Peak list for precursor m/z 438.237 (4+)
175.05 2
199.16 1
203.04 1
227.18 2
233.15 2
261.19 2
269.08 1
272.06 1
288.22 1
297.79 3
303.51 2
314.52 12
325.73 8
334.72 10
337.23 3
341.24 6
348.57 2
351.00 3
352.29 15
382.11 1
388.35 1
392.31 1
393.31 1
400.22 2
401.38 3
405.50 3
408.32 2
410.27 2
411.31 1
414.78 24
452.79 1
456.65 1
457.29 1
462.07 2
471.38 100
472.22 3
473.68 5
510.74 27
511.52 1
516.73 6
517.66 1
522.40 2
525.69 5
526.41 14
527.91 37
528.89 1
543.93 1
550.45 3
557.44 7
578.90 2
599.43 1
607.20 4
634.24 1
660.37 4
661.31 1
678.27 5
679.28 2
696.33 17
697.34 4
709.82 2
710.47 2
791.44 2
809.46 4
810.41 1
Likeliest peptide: TTEPN(-17.03)GLILFSHGKPR (confidence 0.70)
Precursor neutral mass: 1748.919 Da
Fragment matches:
175.05 2 none
199.16 1 none
203.04 1 none
227.18 2 none
233.15 2 none
261.19 2 none
269.08 1 none
272.06 1 none
288.22 1 none
297.79 3 y5^2+
303.51 2 none
314.52 12 y8^3+
325.73 8 none
334.72 10 none
337.23 3 none
341.24 6 y6^2+
348.57 2 none
351.00 3 none
352.29 15 y9^3+
382.11 1 none
388.35 1 none
392.31 1 none
393.31 1 none
400.22 2 none
401.38 3 none
405.50 3 b8^2+
408.32 2 none
410.27 2 none
411.31 1 none
414.78 24 y7^2+
452.79 1 none
456.65 1 none
457.29 1 none
462.07 2 none
471.38 100 y8^2+
472.22 3 none
473.68 5 none
510.74 27 y14-H2O^3+
511.52 1 none
516.73 6 none
517.66 1 none
522.40 2 none
525.69 5 none
526.41 14 none
527.91 37 y9^2+
528.89 1 none
543.93 1 none
550.45 3 y15^3+
557.44 7 none
578.90 2 b11^2+
599.43 1 none
607.20 4 none
634.24 1 none
660.37 4 none
661.31 1 none
678.27 5 b7-H2O
679.28 2 b7-H2O M+1
696.33 17 b7
697.34 4 b7 M+1
709.82 2 none
710.47 2 none
791.44 2 none
809.46 4 b8
810.41 1 b8 M+1

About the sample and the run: Species in the dataset: Mus musculus and Rattus norvegicus. Experimental condition: material: brain membrane fraction; treatment: affinity purification with anti-NRX1-3; method: Orbitrap Elite, CID top10. The digest was prepared with trypsin. Low-resolution MS/MS; allow 0.5 m/z on fragment masses.